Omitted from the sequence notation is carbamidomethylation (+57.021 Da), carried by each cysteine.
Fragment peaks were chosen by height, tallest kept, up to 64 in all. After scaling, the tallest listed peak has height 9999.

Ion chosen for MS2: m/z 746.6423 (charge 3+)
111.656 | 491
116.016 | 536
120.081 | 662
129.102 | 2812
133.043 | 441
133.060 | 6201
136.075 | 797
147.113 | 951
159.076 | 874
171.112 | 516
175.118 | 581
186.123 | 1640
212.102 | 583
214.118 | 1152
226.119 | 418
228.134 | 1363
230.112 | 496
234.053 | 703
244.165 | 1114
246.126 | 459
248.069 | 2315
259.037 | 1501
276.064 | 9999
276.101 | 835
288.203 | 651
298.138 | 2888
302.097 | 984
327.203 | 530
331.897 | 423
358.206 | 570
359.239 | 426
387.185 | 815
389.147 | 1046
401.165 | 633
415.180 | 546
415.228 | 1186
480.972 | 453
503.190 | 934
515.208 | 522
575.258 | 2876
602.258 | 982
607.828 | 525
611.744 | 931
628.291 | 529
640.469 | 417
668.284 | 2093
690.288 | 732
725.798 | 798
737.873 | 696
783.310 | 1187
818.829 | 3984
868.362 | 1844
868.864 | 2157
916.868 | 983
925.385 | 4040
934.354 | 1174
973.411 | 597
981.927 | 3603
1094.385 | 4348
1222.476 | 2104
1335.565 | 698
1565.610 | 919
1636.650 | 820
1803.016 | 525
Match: DCINVADN(deam)IKCDEDCGPNK
Reliability: 0.99
Other possibilities: -
Elemental formula: C87H140N26O37S3 | Theoretical neutral mass: 2236.9035 Da | Precursor error: +0.7 ppm | Share of listed intensity explained: 73% | Bond coverage: 15 of 18 | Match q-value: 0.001 | From protein: Neurogenic locus notch homolog protein 1-like isoform X1 (LOC116305499, A0A6P8IW82) | Measured neutral mass: 2236.905 Da | Order taken from the database: D1-C2, D12-E13, P17-N18
Labelled peaks: 147.11: y1 | 358.21: y3 | 415.23: y4 | 575.26: y5 | 690.29: y6 | 934.35: y8 | 1094.39: y9 | 1222.48: y10 | 611.74: y10++ | 1335.57: y11 | 668.28: y11++ | 725.80: y12++ | 1565.61: y13 | 783.31: y13++ | 1636.65: y14 | 818.83: y14++ | 868.36: y15++ | 925.39: y16++ | 981.93: y17++ | 276.06: b2 | 389.15: b3 | 503.19: b4 | 602.26: b5 | 129.10: y1-H2O | 401.17: y7-H2O++ | 916.87: y16-NH3++ | 973.41: y17-NH3++ | 248.07: a2 | 171.11: VA internal | 186.12: NV-CO internal | 212.10: PN internal | 214.12: NV internal | 228.13: IN internal | 302.10: ADN(deam) internal | 327.20: INV internal | 415.18: ADN(deam)I internal | 133.04: Imm-C(cam) | 868.86: y15++ isotope

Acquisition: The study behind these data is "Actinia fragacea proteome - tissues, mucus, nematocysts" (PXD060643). Taxon: Actinia fragacea. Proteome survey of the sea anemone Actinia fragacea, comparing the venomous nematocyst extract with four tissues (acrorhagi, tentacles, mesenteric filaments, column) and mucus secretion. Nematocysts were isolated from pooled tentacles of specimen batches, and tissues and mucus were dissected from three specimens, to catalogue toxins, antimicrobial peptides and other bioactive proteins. Conditions of this sample: material: nematocysts; extract: SDT buffer protein extract, trypsin digest. Peptides were produced with trypsin as the protease. Analysis was carried out on Q Exactive HF.